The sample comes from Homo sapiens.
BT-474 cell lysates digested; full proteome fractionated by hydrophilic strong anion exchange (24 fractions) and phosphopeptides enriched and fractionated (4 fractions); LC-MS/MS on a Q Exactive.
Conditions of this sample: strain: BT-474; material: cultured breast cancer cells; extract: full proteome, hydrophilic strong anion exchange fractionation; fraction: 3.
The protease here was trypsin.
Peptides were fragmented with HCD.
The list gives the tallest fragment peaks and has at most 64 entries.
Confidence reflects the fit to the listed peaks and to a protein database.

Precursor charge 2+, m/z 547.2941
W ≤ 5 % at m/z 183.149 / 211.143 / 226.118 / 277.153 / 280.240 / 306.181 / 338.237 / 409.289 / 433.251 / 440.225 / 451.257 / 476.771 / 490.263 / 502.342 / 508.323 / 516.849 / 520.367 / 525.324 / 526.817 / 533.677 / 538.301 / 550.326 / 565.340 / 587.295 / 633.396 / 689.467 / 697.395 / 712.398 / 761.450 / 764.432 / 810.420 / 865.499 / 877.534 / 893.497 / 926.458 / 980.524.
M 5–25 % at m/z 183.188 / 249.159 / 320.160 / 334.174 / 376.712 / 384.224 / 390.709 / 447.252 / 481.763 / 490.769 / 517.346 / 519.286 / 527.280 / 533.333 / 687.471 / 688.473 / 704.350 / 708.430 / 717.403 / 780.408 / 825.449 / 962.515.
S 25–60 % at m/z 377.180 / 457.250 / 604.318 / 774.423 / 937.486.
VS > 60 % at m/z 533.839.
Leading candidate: [Carbamyl]-LYGIFPQGR
Est. probability: 0.99
Theoretical neutral mass: 1092.5716 Da
Mass error: +1.8 ppm
Cleavages seen: 5 of 8
Protein match: Choline kinase alpha (CHKA, P35790)
Protein positions: 196-204
Species: Homo sapiens
Neutral mass: 1092.574 Da
Peak identities: y4 = 457.250, y5 = 604.318, y6 = 717.403, y7 = 774.423, y8 = 937.486, b2 = 320.160, b3 = 377.180, b4 = 490.263, y4-NH3 = 440.225, y5-NH3 = 587.295, internal YGI = 334.174